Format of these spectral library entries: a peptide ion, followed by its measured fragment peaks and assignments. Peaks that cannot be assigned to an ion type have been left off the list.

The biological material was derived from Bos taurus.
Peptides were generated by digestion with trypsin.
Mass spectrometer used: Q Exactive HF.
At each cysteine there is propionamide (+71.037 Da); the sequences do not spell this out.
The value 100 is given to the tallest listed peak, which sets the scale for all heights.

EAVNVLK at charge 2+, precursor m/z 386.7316
> 72.081 100 = V immonium,
> 84.045 12 = E-H2O immonium,
> 84.081 27 = K-NH3 immonium,
> 86.097 62 = L/I immonium,
> 87.056 6 = N immonium,
> 102.055 11 = a1,
> 129.102 32 = y1-H2O,
> 130.086 17 = y1-NH3,
> 143.117 3 = internal AV-CO,
> 147.112 41 = y1,
> 171.112 3 = internal AV,
> 173.091 12 = a2,
> 183.076 12 = b2-H2O,
> 185.165 6 = internal VL-CO,
> 186.124 7 = internal VN-CO,
> 201.087 4 = b2,
> 213.159 4 = internal VL,
> 214.118 23 = internal VN,
> 242.186 3 = y2-H2O,
> 260.196 30 = y2,
> 278.178 3 = y5-NH3^2,
> 282.145 8 = b3-H2O,
> 285.156 3 = internal AVN,
> 286.692 5 = y5^2,
> 313.185 7 = internal VNV,
> 327.202 3 = internal NVL,
> 359.264 15 = y3,
> 396.187 8 = b4-H2O,
> 456.281 10 = y4-NH3,
> 473.307 29 = y4,
> 495.254 8 = b5-H2O,
> 555.351 3 = y5-NH3,
> 572.376 12 = y5
ID confidence: 95%